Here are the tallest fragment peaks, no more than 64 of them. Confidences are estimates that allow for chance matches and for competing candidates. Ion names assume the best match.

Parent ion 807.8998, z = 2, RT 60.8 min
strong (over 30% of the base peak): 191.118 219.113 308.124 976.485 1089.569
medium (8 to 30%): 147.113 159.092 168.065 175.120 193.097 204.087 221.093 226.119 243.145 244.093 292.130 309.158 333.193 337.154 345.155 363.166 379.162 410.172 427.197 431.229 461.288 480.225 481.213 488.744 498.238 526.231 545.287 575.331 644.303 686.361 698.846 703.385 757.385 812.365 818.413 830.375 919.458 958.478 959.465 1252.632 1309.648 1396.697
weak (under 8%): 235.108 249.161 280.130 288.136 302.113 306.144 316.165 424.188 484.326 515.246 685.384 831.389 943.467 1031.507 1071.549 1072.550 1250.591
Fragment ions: y1 at 147.113, imm. W at 159.092, a2 at 191.118, int. GY-CO at 193.097, b2 at 219.113, int. GY at 221.093, int. FS at 235.108, int. NK at 243.145, int. DQ at 244.093, b3-H2O at 288.136, int. FSG at 292.130, b3 at 306.144, int. SGY at 308.124, y2-NH3 at 316.165, y2 at 333.193, b4-H2O at 345.155, b4 at 363.166, y3 at 461.288, y8-NH3²⁺ at 480.225, y8²⁺ at 488.744, a5 at 498.238, b5 at 526.231, y9²⁺ at 545.287, y4 at 575.331, y5-NH3 at 686.361, y12²⁺ at 698.846, y5 at 703.385, y6 at 818.413, y7 at 919.458, y8-H2O at 958.478, y8-NH3 at 959.465, y8 at 976.485, y9-H2O at 1071.549, y9-NH3 at 1072.550, y9 at 1089.569, y10 at 1252.632, y11 at 1309.648, y12 at 1396.697
Leading candidate: AFSGYLGTDQNKWK
Confidence in the match: very high
Lower-ranked matches: none
Mods: none
Formula: C74H107N19O22
Calculated monoisotopic mass: 1613.7838 Da
Precursor mass error: +0.8 ppm
Matched intensity: 75%
Cleavages seen: 12 of 13
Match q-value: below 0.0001
Order not shown by the fragments: A1-F2

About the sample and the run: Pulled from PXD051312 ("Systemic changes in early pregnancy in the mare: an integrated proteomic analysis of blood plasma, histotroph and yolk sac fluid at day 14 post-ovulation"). The analysed material came from Equus caballus. The study examines systemic proteome changes in early equine pregnancy by comparing blood plasma from pregnant and non-pregnant Thoroughbred mares at day 14 after ovulation. Plasma results were aligned with proteomes of uterine fluid (histotroph) and conceptus yolk sac fluid from 14-day pregnant mares. Enzymatic digestion was performed using trypsin. How were the ions fragmented? By HCD.